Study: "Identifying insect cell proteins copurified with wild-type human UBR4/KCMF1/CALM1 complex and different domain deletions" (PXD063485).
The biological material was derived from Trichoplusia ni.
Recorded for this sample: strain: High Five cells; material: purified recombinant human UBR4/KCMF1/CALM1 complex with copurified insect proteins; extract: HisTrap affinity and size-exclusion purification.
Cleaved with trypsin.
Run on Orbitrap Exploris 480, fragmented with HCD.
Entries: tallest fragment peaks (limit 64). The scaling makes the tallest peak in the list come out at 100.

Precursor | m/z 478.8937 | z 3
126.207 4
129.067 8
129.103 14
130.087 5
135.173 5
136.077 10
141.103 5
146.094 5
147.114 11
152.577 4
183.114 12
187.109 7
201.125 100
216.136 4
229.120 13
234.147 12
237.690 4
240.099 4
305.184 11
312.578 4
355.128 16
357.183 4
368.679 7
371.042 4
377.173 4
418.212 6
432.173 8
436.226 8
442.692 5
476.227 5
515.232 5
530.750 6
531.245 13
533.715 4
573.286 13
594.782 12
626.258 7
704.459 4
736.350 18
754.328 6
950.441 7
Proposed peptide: DLQQDVYHMASK
Reliability: confident, 99%
Alternatives: none close
Modifications: none | Calculated mass: 1433.6609 Da | Matched intensity: 71% | Bonds covered: 10 of 11 | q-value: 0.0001 | Protein: ATP-dependent 6-phosphofructokinase (LOC113496310, A0A7E5VSY2) | Residues: 613-624 | Organism: Trichoplusia ni | Measured neutral mass: 1433.659 Da | Stretches of unproven order: D1-L2
Assignments:
a2+ 201.125
y6+ 736.350
y1-H2O+ 129.103
y5+ 573.286
y9-NH3++ 531.245
b2+ 229.120
y2+ 234.147
y10-H2O++ 594.782
y3+ 305.184
y1+ 147.114
imm. Y 136.077
y4+ 436.226
internal YHM 432.173
y6++ 368.679
y8+ 950.441
y9-H2O++ 530.750
y7++ 418.212
y1-NH3+ 130.087
internal DVYH 515.232
b3+ 357.183
y2-H2O+ 216.136